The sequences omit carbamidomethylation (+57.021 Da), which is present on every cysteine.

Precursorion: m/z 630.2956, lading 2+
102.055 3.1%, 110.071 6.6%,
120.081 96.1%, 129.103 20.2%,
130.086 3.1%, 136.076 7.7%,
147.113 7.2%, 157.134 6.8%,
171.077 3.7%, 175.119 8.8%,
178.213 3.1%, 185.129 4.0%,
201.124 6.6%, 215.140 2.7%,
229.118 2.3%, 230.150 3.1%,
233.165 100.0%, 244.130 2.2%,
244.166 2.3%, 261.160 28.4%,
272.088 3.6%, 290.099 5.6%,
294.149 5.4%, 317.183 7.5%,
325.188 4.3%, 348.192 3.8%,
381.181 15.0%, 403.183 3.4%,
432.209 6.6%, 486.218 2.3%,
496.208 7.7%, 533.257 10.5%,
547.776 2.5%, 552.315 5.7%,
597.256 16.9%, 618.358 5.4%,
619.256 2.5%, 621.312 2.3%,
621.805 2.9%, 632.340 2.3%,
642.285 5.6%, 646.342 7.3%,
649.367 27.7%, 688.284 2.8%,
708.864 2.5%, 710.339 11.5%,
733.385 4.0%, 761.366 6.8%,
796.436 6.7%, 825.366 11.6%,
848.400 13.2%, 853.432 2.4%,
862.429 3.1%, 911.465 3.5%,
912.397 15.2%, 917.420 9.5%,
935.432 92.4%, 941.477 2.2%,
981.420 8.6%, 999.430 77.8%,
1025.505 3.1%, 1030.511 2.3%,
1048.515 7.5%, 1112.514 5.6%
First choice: FLSSDLTDSM[Oxidation]K (confidence 99%)
PTMs: oxidation on M10
Calculated monoisotopic mass: 1258.5751 Da
Cleavages seen: 10 of 10
Observed mass: 1258.577 Da
Peak identities: {"a2": 233.165, "imm(F)": 120.081, "y9-CH4SO": 935.432, "y9": 999.430, "b2": 261.160, "y1-H2O": 129.103, "y5": 597.256, "y8": 912.397, "y3": 381.181, "y8-CH4SO": 848.400, "y7": 825.366, "y6": 710.339, "y5-CH4SO": 533.257, "y9-H2O": 981.420, "y4": 496.208, "y10-CH4SO": 1048.515, "y3-CH4SO": 317.183, "y6-CH4SO": 646.342, "y1": 147.113, "y7-CH4SO": 761.366, "y4-CH4SO": 432.209, "int. LS": 201.124, "y10": 1112.514, "int. SSD": 290.099, "y2": 294.149, "b3": 348.192, "int. SSD-H2O": 272.088, "int. LSSD": 403.183, "y2-CH4SO": 230.150, "y1-NH3": 130.086, "int. LT": 215.140, "int. DL": 229.118}

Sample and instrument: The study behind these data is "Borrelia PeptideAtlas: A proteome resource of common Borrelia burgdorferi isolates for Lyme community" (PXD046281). organism=Borreliella burgdorferi. Sample conditions: run type: fraction series; strain: B31-5A4; extract: total proteome, high pH reversed-phase fractionation; fraction: fraction 14.